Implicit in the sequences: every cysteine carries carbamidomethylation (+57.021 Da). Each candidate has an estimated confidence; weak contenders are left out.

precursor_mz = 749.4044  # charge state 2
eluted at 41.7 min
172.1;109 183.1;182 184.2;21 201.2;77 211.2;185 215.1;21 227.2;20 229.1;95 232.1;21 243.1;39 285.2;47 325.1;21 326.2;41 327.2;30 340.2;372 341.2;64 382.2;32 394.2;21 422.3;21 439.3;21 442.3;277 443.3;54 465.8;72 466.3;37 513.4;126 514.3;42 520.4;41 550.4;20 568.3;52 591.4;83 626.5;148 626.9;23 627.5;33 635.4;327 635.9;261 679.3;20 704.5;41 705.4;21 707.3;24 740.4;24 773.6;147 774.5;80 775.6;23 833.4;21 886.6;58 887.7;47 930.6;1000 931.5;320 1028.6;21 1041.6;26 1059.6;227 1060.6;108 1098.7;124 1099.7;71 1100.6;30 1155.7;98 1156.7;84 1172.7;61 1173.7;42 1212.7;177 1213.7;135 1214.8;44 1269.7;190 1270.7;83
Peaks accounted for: 201.2: a2, 211.2: b2-H2O, 229.1: b2, 326.2: b3, 439.3: b4, 465.8: y8^2, 520.4: y4, 550.4: b5-H2O, 568.3: b5, 591.4: y5, 626.5: y11-H2O^2, 635.4: y11^2, 704.5: y6, 705.4: y6 isotope, 740.4: prec-H2O^2, 833.4: y7, 930.6: y8, 931.5: y8 isotope, 1041.6: y9-H2O, 1059.6: y9, 1060.6: y9 isotope, 1155.7: y10-NH3, 1156.7: y10-NH3 isotope, 1172.7: y10, 1173.7: y10 isotope, 1269.7: y11, 1270.7: y11 isotope
Candidate peptides:
1) VEPLEPEIATMLR	firm, 99%
Mass error: +2.3 ppm
Bonds covered: 8 of 12
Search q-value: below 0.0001
Source protein: Elongation factor 2 (fusA, A9A4F5)
Position in protein: 490-502
Residues the ladder does not order: V1-E2, T10-R13

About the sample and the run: organism=Nitrosopumilus maritimus SCM1. Sample conditions: strain: SCM1; material: whole cells; medium: trace metal clean medium with 1 mM ammonia. Proteins were digested with trypsin. Tandem mass spectra were obtained on Orbitrap Fusion. MS2 resolution: low (0.5 m/z tolerance).